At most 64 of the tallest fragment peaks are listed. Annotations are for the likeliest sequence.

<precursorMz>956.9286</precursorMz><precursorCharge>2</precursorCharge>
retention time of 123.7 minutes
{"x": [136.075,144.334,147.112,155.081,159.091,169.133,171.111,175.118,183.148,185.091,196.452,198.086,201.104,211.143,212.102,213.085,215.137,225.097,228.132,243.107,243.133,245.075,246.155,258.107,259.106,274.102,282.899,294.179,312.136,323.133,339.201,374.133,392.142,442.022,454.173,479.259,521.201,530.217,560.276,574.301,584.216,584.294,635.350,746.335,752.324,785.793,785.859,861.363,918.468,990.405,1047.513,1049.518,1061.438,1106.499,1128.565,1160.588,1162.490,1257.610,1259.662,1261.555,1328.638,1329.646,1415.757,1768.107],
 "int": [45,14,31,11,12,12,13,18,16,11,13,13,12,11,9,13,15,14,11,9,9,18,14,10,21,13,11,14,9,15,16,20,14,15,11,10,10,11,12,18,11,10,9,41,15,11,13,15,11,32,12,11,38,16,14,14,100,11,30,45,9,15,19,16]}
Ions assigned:
y1+ +R 175.118
y2+ +A 246.155
y6+ 560.276
y8+ +GE 746.335
y9+ +D 861.363
y10+ +E 990.405
y11+ +A 1061.438
y12+ +T 1162.490
y13+ +V 1261.555
b3+ +EFD 392.142
b2-H2O+ 259.106
b3-H2O+ 374.133
b4-H2O+ 521.201
int EGA 258.107
Ranked matches:
* EFDFLVTAEDGEGAGEAR - almost certain
Mods: none; Theoretical neutral mass: 1911.8487 Da; Mass error: -3.1 ppm; Cleavages seen: 10 of 17; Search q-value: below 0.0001; Protein match: Striatin-3 (STRN3, A0A671UCZ8); Order taken from the database: E1-D3, F4-L5, G11-E12, G13-E16

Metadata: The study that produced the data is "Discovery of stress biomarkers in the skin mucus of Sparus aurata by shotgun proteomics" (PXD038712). The sample was obtained from Sparus aurata. The digestion used trypsin. The instrument in this experiment was Q Exactive.